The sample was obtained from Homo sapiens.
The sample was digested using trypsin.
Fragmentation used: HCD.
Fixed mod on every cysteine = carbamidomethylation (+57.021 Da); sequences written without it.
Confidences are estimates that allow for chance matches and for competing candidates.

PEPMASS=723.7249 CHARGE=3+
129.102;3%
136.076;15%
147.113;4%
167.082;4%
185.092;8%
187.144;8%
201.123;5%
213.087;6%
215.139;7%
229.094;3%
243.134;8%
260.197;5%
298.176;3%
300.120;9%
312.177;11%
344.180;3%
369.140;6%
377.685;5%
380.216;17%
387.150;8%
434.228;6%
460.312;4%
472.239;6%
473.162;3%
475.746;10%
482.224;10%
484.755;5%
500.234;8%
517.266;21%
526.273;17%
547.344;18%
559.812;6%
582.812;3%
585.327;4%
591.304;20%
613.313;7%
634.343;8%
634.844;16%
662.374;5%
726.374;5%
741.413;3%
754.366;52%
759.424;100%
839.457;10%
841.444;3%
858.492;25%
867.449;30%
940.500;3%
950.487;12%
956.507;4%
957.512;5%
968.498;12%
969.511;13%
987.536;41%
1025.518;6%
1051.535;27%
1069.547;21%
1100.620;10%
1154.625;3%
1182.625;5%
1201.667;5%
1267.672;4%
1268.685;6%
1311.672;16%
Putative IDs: {"RTWFYITTIEVPDSSILK": "99%"}
Mods: none | Calculated monoisotopic mass: 2168.1518 Da | Mass error: +0.5 ppm | Share of listed intensity explained: 80% | Protein match: DENN domain-containing protein 10 (DENND10, Q8TCE6) | Location: 66-83 | Species: Homo sapiens
Identified fragments: 147.113 = y1, 260.197 = y2, 187.144 = y3++, 460.312 = y4, 547.344 = y5, 662.374 = y6, 759.424 = y7, 380.216 = y7++, 858.492 = y8, 987.536 = y9, 1100.620 = y10, 1201.667 = y11, 956.507 = y16++, 591.304 = b4, 754.366 = b5, 377.685 = b5++, 867.449 = b6, 434.228 = b6++, 968.498 = b7, 484.755 = b7++, 1069.547 = b8, 1182.625 = b9, 1311.672 = b10, 129.102 = y1-H2O, 741.413 = y7-H2O, 950.487 = b7-H2O, 475.746 = b7-H2O++, 1051.535 = b8-H2O, 526.273 = b8-H2O++, 582.812 = b9-H2O++, 726.374 = a5, 839.457 = a6, 940.500 = a7, 185.092 = int PD-CO, 201.123 = int SI, 213.087 = int PD, 215.139 = int IT, 243.134 = int IE, 300.120 = int PDS, 344.180 = int TIE, 387.150 = int PDSS, 500.234 = int PDSSI, 136.076 = immonium Y